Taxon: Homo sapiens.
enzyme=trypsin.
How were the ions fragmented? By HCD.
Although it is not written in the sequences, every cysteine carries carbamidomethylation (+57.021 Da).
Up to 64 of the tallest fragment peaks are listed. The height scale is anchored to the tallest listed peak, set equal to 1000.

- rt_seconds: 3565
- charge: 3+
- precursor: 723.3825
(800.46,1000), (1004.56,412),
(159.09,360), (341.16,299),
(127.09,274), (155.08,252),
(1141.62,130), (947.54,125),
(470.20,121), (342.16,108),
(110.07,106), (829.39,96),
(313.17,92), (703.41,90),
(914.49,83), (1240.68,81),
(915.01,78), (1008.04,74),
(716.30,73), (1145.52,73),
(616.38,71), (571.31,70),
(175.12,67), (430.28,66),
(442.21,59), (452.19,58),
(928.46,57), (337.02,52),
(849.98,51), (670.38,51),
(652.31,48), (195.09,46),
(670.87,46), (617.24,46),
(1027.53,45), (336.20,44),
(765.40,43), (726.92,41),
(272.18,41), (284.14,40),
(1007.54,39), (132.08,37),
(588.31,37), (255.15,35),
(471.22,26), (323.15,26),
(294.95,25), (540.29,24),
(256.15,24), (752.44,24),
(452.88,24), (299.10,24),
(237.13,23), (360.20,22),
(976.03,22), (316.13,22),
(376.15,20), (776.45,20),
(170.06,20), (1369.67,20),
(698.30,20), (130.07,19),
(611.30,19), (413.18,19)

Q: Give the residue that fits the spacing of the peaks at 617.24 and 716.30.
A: The spacing of 99.06 matches valine (V), whose residue mass is 99.07.

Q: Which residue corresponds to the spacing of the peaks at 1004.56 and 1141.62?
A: Gap 137.06: histidine (H), residue mass 137.06.

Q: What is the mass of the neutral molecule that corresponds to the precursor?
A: 2167.126 Da, which is the difference m/z − 1.00728 multiplied by 3.

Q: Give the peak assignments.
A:
y1: 175.12
y4: 430.28
y6: 616.38
y7: 703.41
y8: 800.46
y9: 947.54
y10: 1004.56
y11: 1141.62
y11^2+: 571.31
y12: 1240.68
y13^2+: 670.38
y14^2+: 726.92
y15^2+: 776.45
y16^2+: 849.98
y17^2+: 914.49
y18^2+: 1007.54
b2: 155.08
b3: 341.16
b4: 470.20
b5: 617.24
b6: 716.30
b7: 829.39
b8: 928.46
b9: 1027.53
b11^2+: 611.30
b3-H2O: 323.15
b4-H2O: 452.19
b6-CH4SO: 652.31
b6-H2O: 698.30
b7-CH4SO: 765.40
a2: 127.09
a3: 313.17
a4: 442.21
internal HG: 195.09
internal VH: 237.13
internal PW-CO: 256.15
internal PW: 284.14
internal WE: 316.13
internal VVH: 336.20
internal HGF: 342.16
internal M[+15.9949]VL: 360.20
internal EM[+15.9949]V: 376.15
internal PWE: 413.18
Imm-H: 110.07
Imm-W: 159.09
y18^2+ isotope: 1008.04

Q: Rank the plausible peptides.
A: GPWEM[+15.9949]VLVVHGFPSSVAALR (99%)

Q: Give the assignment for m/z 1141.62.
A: m/z 1141.62: y11, the last 11 residues (HGFPSSVAALR), charge 1+.

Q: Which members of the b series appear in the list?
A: b2, b3, b4, b5, b6, b7, b8, b9 and b11.

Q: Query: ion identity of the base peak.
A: At m/z 800.46: y8, corresponding to the last 8 residues (PSSVAALR), charge 1+.